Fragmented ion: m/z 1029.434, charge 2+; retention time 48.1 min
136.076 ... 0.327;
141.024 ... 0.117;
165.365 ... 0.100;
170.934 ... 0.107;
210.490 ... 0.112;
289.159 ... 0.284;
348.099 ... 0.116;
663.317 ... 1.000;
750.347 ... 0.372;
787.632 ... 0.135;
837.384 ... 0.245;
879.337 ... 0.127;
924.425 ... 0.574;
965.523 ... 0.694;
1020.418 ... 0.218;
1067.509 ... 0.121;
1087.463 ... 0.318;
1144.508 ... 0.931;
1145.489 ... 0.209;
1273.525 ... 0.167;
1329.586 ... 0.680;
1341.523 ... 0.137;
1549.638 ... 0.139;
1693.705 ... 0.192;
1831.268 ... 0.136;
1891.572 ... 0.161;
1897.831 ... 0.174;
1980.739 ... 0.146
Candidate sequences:
1. GGSYGSGYGQGYSSSPGGYGGR, probability 0.90
PTMs: none | Calculated monoisotopic mass: 2056.8511 Da | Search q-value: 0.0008 | Protein: RRM domain-containing protein (AXG93_3617s1200, A0A176WDB5) | Location: 203-224 | Organism: Marchantia polymorpha | Measured neutral mass: 2056.853 Da | Order not fixed by the main ion series: G1-Y4, G5-Y8, G9-Q10, P16-G17, G18-Y19, G20-R22
Ion assignments:
289.16  y3+
663.32  y7+
750.35  y8+
837.38  y9+
924.43  y10+
1087.46  y11+
1144.51  y12+
1329.59  y14+
1693.71  y18+
1549.64  b17+
1020.42  p-H2O++
136.08  immonium Y

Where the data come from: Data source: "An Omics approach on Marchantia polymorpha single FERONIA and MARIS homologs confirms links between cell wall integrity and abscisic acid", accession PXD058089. This sample is of Marchantia polymorpha origin. The sample: run type: fraction series; material: thallus with rhizoids; pooled conditions: Tak-1, Tak-2, Mpfer-1, Mpmri-1; extract: strong cation exchange fractionation; fraction: SCX fraction 5. Proteins were proteolysed with trypsin. The measurements used Q Exactive Plus as the mass spectrometer and HCD for fragmentation.